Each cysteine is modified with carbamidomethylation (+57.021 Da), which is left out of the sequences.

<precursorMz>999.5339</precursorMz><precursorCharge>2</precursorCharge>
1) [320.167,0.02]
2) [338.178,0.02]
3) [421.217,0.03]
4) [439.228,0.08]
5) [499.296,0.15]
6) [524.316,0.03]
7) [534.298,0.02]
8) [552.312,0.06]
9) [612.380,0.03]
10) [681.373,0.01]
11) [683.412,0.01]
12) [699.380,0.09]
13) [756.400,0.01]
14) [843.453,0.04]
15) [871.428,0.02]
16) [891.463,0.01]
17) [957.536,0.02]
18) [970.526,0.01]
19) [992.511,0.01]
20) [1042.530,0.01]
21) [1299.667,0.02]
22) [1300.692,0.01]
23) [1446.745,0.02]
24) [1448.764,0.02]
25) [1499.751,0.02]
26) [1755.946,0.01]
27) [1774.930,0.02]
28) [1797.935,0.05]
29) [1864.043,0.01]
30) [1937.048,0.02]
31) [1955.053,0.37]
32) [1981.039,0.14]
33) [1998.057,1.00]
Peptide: SLHTLFGDK[Carbamyl]LCAIPNLR
Posterior probability: 90%
Monoisotopic mass: 1997.0517 Da; Precursor error: +0.8 ppm; Matched intensity: 72%; Bond coverage: 12 of 16; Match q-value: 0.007; From protein: Albumin (Alb, P07724); Protein positions: 89-105; Organism: Mus musculus; Observed mass: 1997.053 Da
Ions assigned:
y4	499.296
y5	612.380
y6	683.412
y7	843.453
y11	1299.667
y12	1446.745
y15	1797.935
b3	338.178
b4	439.228
b5	552.312
b6	699.380
b7	756.400
b8	871.428
b9	1042.530
b13	1499.751
b3-H2O	320.167
b4-H2O	421.217
b5-H2O	534.298
b6-H2O	681.373
a5	524.316
p	1998.057

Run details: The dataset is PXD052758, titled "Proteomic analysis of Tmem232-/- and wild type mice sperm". The biological source of the sample is Mus musculus. Sample details: material: sperm from caudal epididymis; time: 8 weeks old; multiplexed genotypes: Tmem232 knockout and wild type. The proteins had been digested by trypsin. Spectra from timsTOF Pro. Fragment m/z values are singly charged equivalents where a charge could be assigned, and as recorded otherwise.